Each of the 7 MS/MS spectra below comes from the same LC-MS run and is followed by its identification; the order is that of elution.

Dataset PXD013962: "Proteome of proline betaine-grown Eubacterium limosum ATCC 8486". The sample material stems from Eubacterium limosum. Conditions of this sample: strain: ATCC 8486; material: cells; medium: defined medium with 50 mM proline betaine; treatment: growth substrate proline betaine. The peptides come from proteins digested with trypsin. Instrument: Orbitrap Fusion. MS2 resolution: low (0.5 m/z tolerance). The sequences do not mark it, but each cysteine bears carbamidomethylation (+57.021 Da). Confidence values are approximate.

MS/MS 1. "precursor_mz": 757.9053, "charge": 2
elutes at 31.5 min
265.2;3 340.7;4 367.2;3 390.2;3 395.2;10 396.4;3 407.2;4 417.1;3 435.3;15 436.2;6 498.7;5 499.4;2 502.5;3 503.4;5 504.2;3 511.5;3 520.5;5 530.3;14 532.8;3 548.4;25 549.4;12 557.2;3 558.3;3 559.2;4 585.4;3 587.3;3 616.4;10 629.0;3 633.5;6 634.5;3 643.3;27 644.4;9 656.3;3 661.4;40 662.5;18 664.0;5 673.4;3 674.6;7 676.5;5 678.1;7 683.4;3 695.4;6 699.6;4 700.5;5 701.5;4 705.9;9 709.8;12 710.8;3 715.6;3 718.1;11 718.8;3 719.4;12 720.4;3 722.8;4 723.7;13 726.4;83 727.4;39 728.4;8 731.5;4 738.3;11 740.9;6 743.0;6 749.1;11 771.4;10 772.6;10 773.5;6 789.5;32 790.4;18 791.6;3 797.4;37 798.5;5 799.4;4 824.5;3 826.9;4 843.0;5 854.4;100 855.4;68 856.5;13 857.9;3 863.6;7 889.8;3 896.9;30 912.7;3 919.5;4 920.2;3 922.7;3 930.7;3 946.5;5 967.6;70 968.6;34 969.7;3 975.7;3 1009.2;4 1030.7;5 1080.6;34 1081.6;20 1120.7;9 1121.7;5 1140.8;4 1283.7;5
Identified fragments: 395.2 [y3] | 558.3 [y4] | 726.4 [y6] | 797.4 [y7] | 854.4 [y8] | 967.6 [y9] | 1080.6 [y10] | 265.2 [b2] | 435.3 [b4] | 548.4 [b5] | 661.4 [b6] | 789.5 [b8] | 1120.7 [b11] | 1283.7 [b12] | 530.3 [b5-18] | 643.3 [b6-18] | 700.5 [b7-18] | 771.4 [b8-18] | 633.5 [a6] | 749.1 [precursor-18^2] | 396.4 [y3 iso1] | 436.2 [b4 iso1] | 549.4 [b5 iso1] | 644.4 [b6-18 iso1] | 662.5 [b6 iso1] | 727.4 [y6 iso1] | 790.4 [b8 iso1] | 798.5 [y7 iso1] | 855.4 [y8 iso1] | 968.6 [y9 iso1] | 1081.6 [y10 iso1] | 1121.7 [b11 iso1]
Leading candidate: YTGLILGAPAYYGR, probability 99%
Observed mass: 1513.796 Da

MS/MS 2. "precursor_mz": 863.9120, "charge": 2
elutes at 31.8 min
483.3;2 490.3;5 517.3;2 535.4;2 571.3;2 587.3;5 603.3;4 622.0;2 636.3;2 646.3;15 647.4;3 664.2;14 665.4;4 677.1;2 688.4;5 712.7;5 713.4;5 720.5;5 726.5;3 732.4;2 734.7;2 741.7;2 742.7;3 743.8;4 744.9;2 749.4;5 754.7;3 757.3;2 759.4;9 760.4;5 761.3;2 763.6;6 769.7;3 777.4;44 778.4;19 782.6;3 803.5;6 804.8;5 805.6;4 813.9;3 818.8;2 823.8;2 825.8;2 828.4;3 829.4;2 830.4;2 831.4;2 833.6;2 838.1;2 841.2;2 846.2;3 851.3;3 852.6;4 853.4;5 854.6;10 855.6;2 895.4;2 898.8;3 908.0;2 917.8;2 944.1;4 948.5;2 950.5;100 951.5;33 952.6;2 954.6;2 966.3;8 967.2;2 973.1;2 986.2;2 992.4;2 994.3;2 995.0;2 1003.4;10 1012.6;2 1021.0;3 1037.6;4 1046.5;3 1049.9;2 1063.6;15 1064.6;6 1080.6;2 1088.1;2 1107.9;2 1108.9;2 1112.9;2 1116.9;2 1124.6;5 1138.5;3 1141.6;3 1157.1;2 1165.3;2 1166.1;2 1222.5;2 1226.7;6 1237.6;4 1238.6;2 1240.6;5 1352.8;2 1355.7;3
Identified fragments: 490.3 [y4] | 603.3 [y5] | 853.4 [y7] | 950.5 [y8] | 1063.6 [y9] | 1226.7 [y10] | 1355.7 [y11] | 664.2 [b5] | 777.4 [b6] | 1124.6 [b9] | 1237.6 [b10] | 483.3 [b4-18] | 646.3 [b5-18] | 759.4 [b6-18] | 647.4 [b5-18 iso1] | 665.4 [b5 iso1] | 760.4 [b6-18 iso1] | 778.4 [b6 iso1] | 951.5 [y8 iso1] | 1064.6 [y9 iso1] | 1238.6 [b10 iso1]
Leading candidate: EIEEYIPSYIEEGR, probability 99%
Observed mass: 1725.809 Da

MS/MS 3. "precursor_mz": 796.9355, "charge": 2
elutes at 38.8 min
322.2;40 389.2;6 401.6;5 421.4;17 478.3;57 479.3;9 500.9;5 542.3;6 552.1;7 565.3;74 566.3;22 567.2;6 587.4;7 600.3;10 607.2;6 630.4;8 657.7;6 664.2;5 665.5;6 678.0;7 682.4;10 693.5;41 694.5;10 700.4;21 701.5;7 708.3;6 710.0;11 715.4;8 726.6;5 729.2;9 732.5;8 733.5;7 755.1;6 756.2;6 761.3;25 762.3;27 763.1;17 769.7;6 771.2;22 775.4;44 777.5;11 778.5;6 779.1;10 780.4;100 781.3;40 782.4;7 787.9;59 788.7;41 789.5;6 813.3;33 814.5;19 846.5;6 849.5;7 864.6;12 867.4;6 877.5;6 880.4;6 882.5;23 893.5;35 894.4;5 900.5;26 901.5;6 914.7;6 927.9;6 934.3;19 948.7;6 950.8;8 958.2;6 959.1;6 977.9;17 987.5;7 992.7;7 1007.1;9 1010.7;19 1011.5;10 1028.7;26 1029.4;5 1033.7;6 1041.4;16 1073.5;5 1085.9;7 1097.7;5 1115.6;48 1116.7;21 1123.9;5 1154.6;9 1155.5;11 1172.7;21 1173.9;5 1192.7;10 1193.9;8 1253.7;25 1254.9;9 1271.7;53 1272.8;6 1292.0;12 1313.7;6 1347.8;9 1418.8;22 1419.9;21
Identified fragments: 322.2 [y2] | 421.4 [y3] | 478.3 [y4] | 565.3 [y5] | 693.5 [y6] | 780.4 [y7] | 893.5 [y8] | 1192.7 [y11] | 587.4 [b6] | 700.4 [b7] | 900.5 [b9] | 1028.7 [b10] | 1115.6 [b11] | 1172.7 [b12] | 1271.7 [b13] | 1418.8 [b14] | 682.4 [b7-18] | 882.5 [b9-18] | 1097.7 [b11-18] | 1154.6 [b12-18] | 1155.5 [b12-17] | 1253.7 [b13-18] | 787.9 [precursor-18^2] | 479.3 [y4 iso1] | 566.3 [y5 iso1] | 694.5 [y6 iso1] | 701.5 [b7 iso1] | 781.3 [y7 iso1] | 894.4 [y8 iso1] | 901.5 [b9 iso1] | 1116.7 [b11 iso1] | 1173.9 [b12 iso1] | 1193.9 [y11 iso1] | 1254.9 [b13-18 iso1] | 1272.8 [b13 iso1] | 1419.9 [b14 iso1]
Leading candidate: STLVDALLSQSGVFR, probability 99%
Observed mass: 1591.856 Da

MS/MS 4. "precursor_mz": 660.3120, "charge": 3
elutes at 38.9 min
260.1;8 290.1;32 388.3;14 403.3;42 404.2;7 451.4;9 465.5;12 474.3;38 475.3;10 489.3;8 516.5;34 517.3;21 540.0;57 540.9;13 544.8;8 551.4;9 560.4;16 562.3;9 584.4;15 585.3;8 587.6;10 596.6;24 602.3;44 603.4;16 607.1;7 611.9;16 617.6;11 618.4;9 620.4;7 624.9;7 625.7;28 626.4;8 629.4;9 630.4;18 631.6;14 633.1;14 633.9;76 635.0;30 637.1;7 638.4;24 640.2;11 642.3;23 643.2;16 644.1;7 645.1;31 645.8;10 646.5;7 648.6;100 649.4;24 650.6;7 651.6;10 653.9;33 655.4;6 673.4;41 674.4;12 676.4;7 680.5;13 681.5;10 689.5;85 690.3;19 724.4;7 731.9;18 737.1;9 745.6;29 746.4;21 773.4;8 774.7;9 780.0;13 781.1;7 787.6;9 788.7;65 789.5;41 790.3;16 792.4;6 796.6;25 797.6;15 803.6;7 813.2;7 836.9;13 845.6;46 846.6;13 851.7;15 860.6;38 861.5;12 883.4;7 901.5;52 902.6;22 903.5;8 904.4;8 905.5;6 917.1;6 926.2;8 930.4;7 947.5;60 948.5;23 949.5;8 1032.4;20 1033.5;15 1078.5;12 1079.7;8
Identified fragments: 290.1 [y2] | 403.3 [y3] | 516.5 [y4] | 630.4 [y5] | 745.6 [y6] | 947.5 [y8] | 474.3 [y8^2] | 1078.5 [y9] | 540.0 [y9^2] | 596.6 [y10^2] | 653.9 [y11^2] | 689.5 [y12^2] | 796.6 [y14^2] | 926.2 [y16^2] | 260.1 [b3] | 388.3 [b4] | 489.3 [b5] | 602.3 [b6] | 673.4 [b7] | 901.5 [b9] | 451.4 [b9^2] | 1032.4 [b10] | 560.4 [b11^2] | 845.6 [b16^2] | 930.4 [y8-17] | 917.1 [y16-18^2] | 584.4 [b6-18] | 655.4 [b7-18] | 883.4 [b9-18] | 788.7 [b15^2 or b8] | 860.6 [y7 or y15^2] | 404.2 [y3 iso1] | 603.4 [b6 iso1] | 674.4 [b7 iso1] | 902.6 [b9 iso1] | 948.5 [y8 iso1] | 1033.5 [b10 iso1] | 1079.7 [y9 iso1]
Leading candidate: GAMQTLADIMSDDNLLDR, probability 99%
Organism: Eubacterium limosum
Observed mass: 1977.914 Da

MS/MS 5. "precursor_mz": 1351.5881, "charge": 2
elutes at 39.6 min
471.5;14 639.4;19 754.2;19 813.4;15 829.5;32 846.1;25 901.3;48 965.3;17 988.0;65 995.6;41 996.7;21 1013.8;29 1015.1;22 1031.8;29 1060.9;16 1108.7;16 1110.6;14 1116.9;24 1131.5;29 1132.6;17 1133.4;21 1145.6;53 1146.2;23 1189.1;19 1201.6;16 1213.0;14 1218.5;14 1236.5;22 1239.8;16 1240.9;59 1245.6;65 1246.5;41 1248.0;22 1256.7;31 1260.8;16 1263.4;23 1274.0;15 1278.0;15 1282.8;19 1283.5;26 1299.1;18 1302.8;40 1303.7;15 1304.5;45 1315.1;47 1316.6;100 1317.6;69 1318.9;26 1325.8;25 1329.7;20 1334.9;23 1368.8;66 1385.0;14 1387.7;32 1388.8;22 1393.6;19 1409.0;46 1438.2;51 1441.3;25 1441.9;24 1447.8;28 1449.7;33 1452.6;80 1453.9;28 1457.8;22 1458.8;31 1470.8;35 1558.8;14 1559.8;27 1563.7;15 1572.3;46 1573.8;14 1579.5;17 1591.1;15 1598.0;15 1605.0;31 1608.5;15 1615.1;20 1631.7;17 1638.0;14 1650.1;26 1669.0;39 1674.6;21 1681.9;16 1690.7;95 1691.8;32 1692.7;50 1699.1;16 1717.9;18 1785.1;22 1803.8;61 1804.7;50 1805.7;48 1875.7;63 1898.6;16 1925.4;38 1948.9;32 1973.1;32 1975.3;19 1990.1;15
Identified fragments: 639.4 [y5] | 754.2 [y6] | 1131.5 [y9] | 1245.6 [y10] | 1316.6 [y11] | 1447.8 [y12] | 1690.7 [y14] | 846.1 [y14^2] | 1803.8 [y15] | 1457.8 [b13] | 1948.9 [b17] | 995.6 [b9-17] | 1108.7 [b10-18] | 996.7 [b9-17 iso1] | 1132.6 [y9 iso1] | 1246.5 [y10 iso1] | 1317.6 [y11 iso1] | 1691.8 [y14 iso1] | 1804.7 [y15 iso1]
Leading candidate: MNEILNLAINEMANTEFDCSCGR, probability 90%
Observed mass: 2701.162 Da

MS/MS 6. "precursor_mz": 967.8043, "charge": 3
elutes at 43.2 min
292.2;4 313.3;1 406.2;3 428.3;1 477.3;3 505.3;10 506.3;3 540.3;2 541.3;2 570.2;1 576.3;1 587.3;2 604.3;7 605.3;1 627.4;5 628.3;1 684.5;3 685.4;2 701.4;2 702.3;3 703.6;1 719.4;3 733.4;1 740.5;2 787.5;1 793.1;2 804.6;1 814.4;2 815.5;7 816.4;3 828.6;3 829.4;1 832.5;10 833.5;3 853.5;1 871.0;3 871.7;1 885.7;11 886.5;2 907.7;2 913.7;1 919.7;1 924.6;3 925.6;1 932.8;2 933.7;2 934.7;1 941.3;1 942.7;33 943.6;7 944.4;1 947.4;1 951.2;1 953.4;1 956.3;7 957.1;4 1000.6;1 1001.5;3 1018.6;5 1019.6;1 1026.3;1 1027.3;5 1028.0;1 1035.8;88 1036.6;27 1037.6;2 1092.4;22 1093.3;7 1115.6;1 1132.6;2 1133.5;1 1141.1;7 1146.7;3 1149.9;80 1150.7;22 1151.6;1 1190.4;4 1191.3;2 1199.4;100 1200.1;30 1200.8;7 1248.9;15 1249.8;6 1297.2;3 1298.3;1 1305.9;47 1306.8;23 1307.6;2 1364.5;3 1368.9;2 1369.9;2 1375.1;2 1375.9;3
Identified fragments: 540.3 [y4] | 627.4 [y5] | 740.5 [y6] | 924.6 [y8] | 1368.9 [y12] | 793.1 [y14^2] | 828.6 [y15^2] | 885.7 [y16^2] | 942.7 [y17^2] | 1035.8 [y18^2] | 1092.4 [y19^2] | 1149.9 [y20^2] | 1199.4 [y21^2] | 1248.9 [y22^2] | 1305.9 [y23^2] | 292.2 [b2] | 406.2 [b3] | 505.3 [b4] | 604.3 [b5] | 719.4 [b6] | 832.5 [b7] | 1018.6 [b8] | 587.3 [b5-17] | 702.3 [b6-17] | 815.5 [b7-17] | 1001.5 [b8-17] | 477.3 [a4] | 506.3 [b4 iso1] | 605.3 [b5 iso1] | 628.3 [y5 iso1] | 816.4 [b7-17 iso1] | 833.5 [b7 iso1] | 925.6 [y8 iso1] | 1019.6 [b8 iso1] | 1369.9 [y12 iso1]
Leading candidate: YQNVVDIWNNATDEVTDALLSHLDR, probability 99%
Organism: Eubacterium limosum
Observed mass: 2900.391 Da

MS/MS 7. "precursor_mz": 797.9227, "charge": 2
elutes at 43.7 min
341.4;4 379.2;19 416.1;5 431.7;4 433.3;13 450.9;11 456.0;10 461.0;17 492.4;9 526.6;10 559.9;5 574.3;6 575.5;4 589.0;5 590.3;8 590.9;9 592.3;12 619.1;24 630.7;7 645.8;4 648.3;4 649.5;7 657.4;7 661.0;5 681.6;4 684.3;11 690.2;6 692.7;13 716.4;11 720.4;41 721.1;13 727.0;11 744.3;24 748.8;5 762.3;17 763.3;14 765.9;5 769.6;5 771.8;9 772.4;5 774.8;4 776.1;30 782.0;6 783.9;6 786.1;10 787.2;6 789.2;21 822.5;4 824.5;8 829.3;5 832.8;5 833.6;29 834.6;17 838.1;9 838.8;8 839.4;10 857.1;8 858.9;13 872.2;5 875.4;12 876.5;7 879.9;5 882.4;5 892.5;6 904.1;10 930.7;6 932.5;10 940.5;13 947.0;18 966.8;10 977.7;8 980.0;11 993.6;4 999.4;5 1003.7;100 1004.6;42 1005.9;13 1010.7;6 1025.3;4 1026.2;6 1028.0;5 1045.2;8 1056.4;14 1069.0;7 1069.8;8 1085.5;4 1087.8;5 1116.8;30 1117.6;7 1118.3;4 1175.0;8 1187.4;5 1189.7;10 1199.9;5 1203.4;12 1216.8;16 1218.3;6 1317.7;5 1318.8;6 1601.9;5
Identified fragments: 379.2 [y3] | 492.4 [y4] | 720.4 [y6] | 833.6 [y7] | 1003.7 [y9] | 1116.8 [y10] | 592.3 [b5] | 649.5 [b6] | 762.3 [b7] | 875.4 [b8] | 1216.8 [b11] | 1317.7 [b12] | 574.3 [b5-18] | 1085.5 [b10-18] | 789.2 [precursor-18^2] | 834.6 [y7 iso1] | 876.5 [b8 iso1] | 1004.6 [y9 iso1] | 1117.6 [y10 iso1]
Leading candidate: ESDFIGIIDLLTMK, probability 99%
Observed mass: 1593.831 Da